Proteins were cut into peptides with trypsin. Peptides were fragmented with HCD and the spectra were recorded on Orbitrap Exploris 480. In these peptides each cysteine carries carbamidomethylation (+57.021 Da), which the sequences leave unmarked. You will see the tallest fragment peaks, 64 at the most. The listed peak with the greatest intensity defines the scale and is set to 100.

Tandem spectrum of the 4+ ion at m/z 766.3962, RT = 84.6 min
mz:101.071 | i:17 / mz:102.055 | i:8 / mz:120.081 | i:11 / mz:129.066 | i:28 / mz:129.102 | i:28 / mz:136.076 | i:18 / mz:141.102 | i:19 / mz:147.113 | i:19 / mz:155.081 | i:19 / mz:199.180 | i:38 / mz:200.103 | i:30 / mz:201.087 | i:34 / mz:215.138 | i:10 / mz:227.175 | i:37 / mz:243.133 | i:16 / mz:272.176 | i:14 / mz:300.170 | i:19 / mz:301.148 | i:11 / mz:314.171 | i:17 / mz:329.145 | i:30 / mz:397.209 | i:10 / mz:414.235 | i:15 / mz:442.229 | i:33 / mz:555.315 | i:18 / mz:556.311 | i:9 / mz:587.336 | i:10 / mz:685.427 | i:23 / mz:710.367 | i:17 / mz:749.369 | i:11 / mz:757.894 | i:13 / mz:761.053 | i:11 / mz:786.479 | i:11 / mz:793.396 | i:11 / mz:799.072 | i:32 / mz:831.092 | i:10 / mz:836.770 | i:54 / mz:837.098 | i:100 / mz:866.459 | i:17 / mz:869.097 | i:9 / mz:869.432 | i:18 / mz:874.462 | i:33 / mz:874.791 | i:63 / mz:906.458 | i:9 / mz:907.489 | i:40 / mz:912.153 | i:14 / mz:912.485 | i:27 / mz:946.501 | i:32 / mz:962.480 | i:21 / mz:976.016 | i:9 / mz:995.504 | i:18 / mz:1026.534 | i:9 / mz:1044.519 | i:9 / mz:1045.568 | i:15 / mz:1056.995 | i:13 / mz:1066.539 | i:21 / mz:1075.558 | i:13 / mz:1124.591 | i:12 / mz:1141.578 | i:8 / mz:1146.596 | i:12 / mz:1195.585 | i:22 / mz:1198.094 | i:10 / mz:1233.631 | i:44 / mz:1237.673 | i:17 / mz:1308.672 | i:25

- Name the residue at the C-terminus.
  K = lysine.

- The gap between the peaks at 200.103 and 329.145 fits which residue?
  Subtraction gives 129.042, which matches the residue mass of glutamate (E) (129.043).

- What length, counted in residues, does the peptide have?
  29 amino acid residues.

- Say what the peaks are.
  a2 = 101.071, E immonium = 102.055, b2 = 129.066, y1-H2O = 129.102, y1 = 147.113, b3 = 200.103, a4 = 301.148, int. AEL = 314.171, b4 = 329.145, a5 = 414.235, b5 = 442.229, b6 = 555.315, y11++ = 587.336, y7 = 685.427, b15-H2O++ = 757.894, y21+++ = 761.053, y8 = 786.479, b22+++ = 793.396, y22+++ = 799.072, y23+++ = 836.770, y23+++ M+1 = 837.098, y24+++ = 874.462, y24+++ M+1 = 874.791, y17++ = 907.489, y25+++ = 912.153, y25+++ M+1 = 912.485, y9 = 946.501, y18++ = 976.016, y19++ = 1026.534, y10 = 1045.568, y20-NH3++ = 1075.558, y22++ = 1198.094

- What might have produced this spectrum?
  1. GAAELILNNDTHPSVEIDKVCTPGGITIK | 0.90